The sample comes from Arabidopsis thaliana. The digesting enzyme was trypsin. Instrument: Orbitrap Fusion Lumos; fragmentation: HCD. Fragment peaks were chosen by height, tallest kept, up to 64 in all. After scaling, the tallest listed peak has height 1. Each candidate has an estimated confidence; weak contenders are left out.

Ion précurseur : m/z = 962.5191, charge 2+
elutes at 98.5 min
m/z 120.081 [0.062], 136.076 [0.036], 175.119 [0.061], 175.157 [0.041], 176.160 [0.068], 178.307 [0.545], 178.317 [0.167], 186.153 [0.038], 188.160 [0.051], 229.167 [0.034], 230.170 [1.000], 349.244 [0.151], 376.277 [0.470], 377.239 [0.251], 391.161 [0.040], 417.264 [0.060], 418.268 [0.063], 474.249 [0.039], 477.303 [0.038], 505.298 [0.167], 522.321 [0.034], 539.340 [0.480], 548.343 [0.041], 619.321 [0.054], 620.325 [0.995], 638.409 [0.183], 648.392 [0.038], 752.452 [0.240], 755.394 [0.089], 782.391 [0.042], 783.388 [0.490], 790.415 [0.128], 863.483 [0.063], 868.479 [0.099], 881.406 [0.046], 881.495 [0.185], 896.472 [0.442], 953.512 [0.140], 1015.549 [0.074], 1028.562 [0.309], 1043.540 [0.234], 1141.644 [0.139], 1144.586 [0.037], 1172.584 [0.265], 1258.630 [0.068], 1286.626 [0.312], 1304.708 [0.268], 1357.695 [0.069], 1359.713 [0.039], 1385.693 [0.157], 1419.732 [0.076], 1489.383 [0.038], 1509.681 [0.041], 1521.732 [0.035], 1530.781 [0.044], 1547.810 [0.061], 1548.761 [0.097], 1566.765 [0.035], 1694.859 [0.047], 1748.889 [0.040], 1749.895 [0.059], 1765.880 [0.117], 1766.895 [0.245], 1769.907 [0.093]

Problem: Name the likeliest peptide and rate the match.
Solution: [+229.1629]-FQDYLFENVYK[+229.1629], secure

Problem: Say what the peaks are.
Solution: imm. F at 120.081 | imm. Y at 136.076 | whole tag at 230.170 | a1 at 349.244 | y1 at 376.277 | b1 at 377.239 | internal FEN at 391.161 | a2 at 477.303 | b2 at 505.298 | y2 at 539.340 | b3 at 620.325 | y3 at 638.409 | y4 at 752.452 | a4 at 755.394 | b4 at 783.388 | y5-H2O at 863.483 | a5 at 868.479 | y5 at 881.495 | b5 at 896.472 | precursor-H2O++ at 953.512 | a6 at 1015.549 | y6 at 1028.562 | b6 at 1043.540 | y7 at 1141.644 | a7 at 1144.586 | b7 at 1172.584 | a8 at 1258.630 | b8 at 1286.626 | y8 at 1304.708 | a9 at 1357.695 | b9 at 1385.693 | y9 at 1419.732 | y10-NH3 at 1530.781 | b10 at 1548.761

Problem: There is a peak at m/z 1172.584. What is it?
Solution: Peak m/z 1172.584 -> b7: the first 7 residues (FQDYLFE), charge 1+.

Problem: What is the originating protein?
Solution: Uncharacterized protein (C24_LOCUS13173, A0A5S9XDM0), residues 196 to 206; number of other genes with the same peptide: 3.

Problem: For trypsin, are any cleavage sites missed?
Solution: There are none.

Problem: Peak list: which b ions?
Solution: b1, b2, b3, b4, b5, b6, b7, b8, b9 and b10.